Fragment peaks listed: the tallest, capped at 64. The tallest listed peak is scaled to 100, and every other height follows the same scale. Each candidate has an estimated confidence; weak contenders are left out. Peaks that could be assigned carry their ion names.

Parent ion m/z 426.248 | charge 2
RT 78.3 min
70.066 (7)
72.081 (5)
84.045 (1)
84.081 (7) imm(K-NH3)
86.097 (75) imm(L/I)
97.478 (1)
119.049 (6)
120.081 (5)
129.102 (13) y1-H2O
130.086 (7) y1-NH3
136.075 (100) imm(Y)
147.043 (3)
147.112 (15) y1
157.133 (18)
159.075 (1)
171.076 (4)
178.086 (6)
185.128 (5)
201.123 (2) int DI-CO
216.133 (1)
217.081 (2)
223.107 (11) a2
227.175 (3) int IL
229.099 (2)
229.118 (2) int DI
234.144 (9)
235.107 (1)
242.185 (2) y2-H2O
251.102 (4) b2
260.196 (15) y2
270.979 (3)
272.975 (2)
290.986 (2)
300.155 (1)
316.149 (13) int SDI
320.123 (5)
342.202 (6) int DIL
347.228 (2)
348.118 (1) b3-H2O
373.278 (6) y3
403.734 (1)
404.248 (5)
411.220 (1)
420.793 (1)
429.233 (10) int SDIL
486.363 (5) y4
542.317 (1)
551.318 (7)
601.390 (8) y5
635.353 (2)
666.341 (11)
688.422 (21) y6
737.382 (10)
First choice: YSDILLK
Reliability: 0.99
Modified residues: none; Molecular formula: C40H66N8O12; Monoisotopic mass: 850.4800 Da; Matched intensity: 71%; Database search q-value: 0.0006; Stretches of unproven order: none

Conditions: Taxon: Saccharomyces cerevisiae. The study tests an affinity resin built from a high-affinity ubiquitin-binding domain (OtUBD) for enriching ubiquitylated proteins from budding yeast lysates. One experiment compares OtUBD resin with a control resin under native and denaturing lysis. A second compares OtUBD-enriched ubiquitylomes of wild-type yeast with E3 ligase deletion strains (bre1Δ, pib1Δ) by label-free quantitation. Sample conditions: material: whole cell lysate, affinity pulldown eluate; medium: YPD; time: mid-exponential phase. Digest: trypsin. The instrument used was Q Exactive.